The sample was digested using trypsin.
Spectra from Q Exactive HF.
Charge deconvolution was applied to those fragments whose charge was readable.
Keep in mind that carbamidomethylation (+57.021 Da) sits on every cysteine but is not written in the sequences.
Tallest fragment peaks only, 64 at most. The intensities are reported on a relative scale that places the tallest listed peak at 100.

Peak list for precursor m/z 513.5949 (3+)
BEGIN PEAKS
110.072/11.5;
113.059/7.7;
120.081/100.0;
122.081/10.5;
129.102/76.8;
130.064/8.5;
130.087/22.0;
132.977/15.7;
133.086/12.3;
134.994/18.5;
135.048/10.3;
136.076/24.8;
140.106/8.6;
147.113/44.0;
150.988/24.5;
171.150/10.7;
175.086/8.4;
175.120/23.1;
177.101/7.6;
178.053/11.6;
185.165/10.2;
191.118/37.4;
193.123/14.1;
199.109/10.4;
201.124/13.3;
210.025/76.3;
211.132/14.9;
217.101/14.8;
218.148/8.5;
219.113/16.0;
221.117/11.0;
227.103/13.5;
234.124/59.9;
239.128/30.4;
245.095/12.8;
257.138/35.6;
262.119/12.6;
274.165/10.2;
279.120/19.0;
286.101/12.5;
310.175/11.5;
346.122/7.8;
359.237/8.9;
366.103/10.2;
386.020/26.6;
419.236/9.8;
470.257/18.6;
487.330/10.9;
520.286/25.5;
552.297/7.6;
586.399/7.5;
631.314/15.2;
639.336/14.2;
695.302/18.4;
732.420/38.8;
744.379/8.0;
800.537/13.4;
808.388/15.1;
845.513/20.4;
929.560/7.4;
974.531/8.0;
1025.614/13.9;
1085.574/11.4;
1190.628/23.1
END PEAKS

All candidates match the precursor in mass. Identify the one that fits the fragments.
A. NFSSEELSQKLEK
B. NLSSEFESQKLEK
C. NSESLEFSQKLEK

Result: A, NFSSEELSQKLEK. b and y ion matches: 7 for A, 2 for B and 2 for C.

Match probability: 99%
Peak assignments: Imm-F at 120.081 | y1-18 at 129.102 | a2 at 234.124 | y1 at 147.113 | y6 at 732.420 | y10 at 1190.628 | y1-17 at 130.087 | y7 at 845.513 | y11^2 at 639.336 | b2-17 at 245.095 | b2 at 262.119 | y9-18 at 1085.574 | int(SEE) at 346.122 | y9^2 at 552.297